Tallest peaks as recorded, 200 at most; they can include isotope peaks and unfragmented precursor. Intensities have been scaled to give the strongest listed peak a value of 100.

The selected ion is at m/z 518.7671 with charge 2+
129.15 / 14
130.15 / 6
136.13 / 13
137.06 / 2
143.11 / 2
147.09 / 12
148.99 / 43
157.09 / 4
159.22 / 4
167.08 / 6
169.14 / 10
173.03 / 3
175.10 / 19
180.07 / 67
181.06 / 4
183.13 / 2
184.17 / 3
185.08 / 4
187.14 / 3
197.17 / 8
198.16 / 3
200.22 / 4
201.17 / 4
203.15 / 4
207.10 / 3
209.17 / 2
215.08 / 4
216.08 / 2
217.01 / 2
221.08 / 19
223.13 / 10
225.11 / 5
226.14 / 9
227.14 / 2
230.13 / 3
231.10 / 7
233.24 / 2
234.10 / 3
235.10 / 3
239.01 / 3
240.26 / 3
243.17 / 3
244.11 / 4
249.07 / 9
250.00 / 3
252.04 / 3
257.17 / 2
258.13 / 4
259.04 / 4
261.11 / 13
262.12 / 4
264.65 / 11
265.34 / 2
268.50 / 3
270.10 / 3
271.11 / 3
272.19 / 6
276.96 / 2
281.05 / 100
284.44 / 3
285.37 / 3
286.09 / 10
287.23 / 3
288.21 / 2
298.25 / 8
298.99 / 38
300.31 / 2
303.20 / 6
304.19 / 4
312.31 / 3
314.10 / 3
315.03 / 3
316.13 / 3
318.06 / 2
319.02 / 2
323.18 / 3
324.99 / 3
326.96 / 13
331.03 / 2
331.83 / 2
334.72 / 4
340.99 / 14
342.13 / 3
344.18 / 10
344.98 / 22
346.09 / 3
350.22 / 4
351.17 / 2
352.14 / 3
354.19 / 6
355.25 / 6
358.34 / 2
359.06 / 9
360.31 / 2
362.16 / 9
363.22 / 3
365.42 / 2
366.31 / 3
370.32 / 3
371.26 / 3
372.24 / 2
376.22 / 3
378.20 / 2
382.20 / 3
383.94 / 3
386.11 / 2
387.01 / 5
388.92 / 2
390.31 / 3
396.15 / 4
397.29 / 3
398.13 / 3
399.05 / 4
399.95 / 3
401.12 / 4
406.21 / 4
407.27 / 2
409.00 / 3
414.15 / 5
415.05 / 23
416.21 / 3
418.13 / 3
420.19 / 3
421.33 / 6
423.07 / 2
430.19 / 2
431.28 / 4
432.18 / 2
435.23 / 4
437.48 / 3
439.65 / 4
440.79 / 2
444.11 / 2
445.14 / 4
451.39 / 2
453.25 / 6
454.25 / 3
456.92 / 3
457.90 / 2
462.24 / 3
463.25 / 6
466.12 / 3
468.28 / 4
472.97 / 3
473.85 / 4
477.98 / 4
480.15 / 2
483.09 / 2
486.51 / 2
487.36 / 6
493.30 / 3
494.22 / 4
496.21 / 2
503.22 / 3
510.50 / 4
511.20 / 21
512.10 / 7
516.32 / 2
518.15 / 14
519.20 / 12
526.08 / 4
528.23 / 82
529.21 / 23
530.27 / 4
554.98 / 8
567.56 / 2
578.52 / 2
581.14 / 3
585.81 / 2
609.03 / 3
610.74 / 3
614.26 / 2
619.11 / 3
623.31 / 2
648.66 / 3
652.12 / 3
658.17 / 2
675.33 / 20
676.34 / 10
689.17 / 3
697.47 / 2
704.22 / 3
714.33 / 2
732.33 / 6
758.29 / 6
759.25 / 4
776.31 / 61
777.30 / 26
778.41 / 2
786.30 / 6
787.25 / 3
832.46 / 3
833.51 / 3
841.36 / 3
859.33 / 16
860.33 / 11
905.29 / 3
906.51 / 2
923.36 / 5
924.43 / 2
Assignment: IM(+15.99)TFPQQR
Conf.: almost certain, 99%
Elemental formula: C45H73N13O13S
Monoisotopic mass: 1035.5172 Da
Mass error: +2.4 ppm
Intensity explained: 25%
Protein: sn-1-specific diacylglycerol lipase ABHD11 (Abhd11, Q8K4F5)
Protein positions: 238-245
Taxon: Mus musculus
Measured neutral mass: 1035.520 Da
Order not shown by the fragments: I1-M2
Marked peaks: 175.10: y1+, 261.11: b2+, 264.65: y4++, 286.09: y2-NH3+, 303.20: y2+, 344.18: b3-H2O+, 362.16: b3+, 363.22: b3+ 13C, 431.28: y3+, 511.20: y4-NH3+, 512.10: y4-NH3+ 13C, 528.23: y4+, 529.21: y4+ 13C, 675.33: y5+, 676.34: y5+ 13C, 776.31: y6+, 777.30: y6+ 13C

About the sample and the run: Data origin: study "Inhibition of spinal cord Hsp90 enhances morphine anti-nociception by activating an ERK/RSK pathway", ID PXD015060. Sample source (organism): Mus musculus. Conditions of this sample: material: spinal cord lysate; extract: SDS-PAGE gel slice, in-gel trypsin digest. Instrument = Orbitrap Fusion Lumos. Fragment tolerance: 0.5 m/z.